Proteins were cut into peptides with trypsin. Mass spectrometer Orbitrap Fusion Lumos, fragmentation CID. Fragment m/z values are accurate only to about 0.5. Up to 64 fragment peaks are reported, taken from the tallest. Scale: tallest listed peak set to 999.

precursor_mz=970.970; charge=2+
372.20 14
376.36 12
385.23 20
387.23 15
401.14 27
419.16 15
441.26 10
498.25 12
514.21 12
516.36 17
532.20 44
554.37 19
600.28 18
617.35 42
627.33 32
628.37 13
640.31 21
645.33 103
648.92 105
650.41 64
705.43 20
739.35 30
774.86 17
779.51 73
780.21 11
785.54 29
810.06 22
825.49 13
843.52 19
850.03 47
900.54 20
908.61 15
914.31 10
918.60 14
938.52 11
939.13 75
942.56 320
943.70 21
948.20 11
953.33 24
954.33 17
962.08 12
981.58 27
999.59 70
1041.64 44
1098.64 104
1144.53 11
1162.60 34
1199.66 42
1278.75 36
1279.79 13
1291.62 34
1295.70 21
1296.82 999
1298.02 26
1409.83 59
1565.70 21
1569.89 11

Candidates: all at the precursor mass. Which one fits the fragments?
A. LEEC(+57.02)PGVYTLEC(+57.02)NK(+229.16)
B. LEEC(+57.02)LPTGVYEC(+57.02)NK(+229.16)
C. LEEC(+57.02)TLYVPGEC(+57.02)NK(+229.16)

The peptide is LEEC(+57.02)LPTGVYEC(+57.02)NK(+229.16) (B). The number of matched b and y ions is 16 for A, 25 for B and 15 for C.

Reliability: secure
Matched peaks: 376.36 [y1] | 532.20 [b4] | 617.35 [a5] | 627.33 [b5-H2O] | 628.37 [b5-H2O iso1] | 645.33 [b5] | 648.92 [y9^2+] | 650.41 [y3] | 779.51 [y4] | 785.54 [y11^2+] | 825.49 [b7-H2O] | 843.52 [b7] | 850.03 [y12^2+] | 900.54 [b8] | 942.56 [y5] | 943.70 [y5 iso1] | 981.58 [b9-H2O] | 999.59 [b9] | 1041.64 [y6] | 1098.64 [y7] | 1162.60 [b10] | 1199.66 [y8] | 1278.75 [y9-H2O] | 1291.62 [b11] | 1296.82 [y9] | 1298.02 [y9 iso1] | 1409.83 [y10] | 1565.70 [b13]